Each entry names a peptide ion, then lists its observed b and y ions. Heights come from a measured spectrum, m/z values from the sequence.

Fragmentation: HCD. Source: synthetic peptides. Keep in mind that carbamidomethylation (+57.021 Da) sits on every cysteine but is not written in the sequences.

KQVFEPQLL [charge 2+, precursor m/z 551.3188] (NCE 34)
132.1019,40 = y1
245.1860,49 = y2
257.1608,6 = b2
316.6738,5 = b5++
356.2292,24 = b3
365.2001,6 = b6++
373.2445,2 = y3
429.2294,6 = b7++
470.2973,21 = y4
485.7715,3 = b8++
503.2976,15 = b4
632.3402,100 = b5
729.3930,12 = b6
746.4083,13 = y6
857.4516,81 = b7
970.5356,9 = b8

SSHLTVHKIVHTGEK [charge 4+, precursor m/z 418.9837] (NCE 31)
147.1128,78 = y1
167.0921,3 = y3++
175.0713,29 = b2
217.6159,7 = y4++
276.1554,11 = y2
286.1454,16 = y5++
312.1302,37 = b3
333.1768,42 = y3
335.1943,5 = b9+++
335.6796,5 = y6++
350.2014,47 = y9+++
381.6983,12 = b7++
383.2242,15 = y10+++
392.2216,14 = y7++
413.9034,20 = b11+++
416.9068,8 = y11+++
425.2143,22 = b4
434.2245,100 = y4
445.7458,16 = b8++
447.5860,7 = b12+++
454.6015,20 = y12+++
456.2691,34 = y8++
466.5931,4 = b13+++
500.2878,44 = y13+++
509.6073,16 = b14+++
524.7985,41 = y9++
526.2620,32 = b5
529.2985,6 = y14+++
571.2834,54 = y5
574.3328,11 = y10++
624.8566,16 = y11++
670.3519,38 = y6
670.8753,6 = b12++
681.3986,11 = y12++
762.3893,5 = b7
783.4359,34 = y7
911.5309,12 = y8

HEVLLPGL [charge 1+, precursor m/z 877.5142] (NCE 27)
267.1088,17 = b2
286.1761,9 = y3
366.1772,19 = b3
399.2602,3 = y4
479.2613,53 = b4
592.3453,100 = b5
689.3981,2 = b6

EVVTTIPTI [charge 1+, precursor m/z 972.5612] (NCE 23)
328.1867,7 = b3
330.2024,56 = y3
429.2344,7 = b4
443.2864,12 = y4
530.2820,32 = b5
643.3661,100 = b6
645.3818,5 = y6
841.4666,15 = b8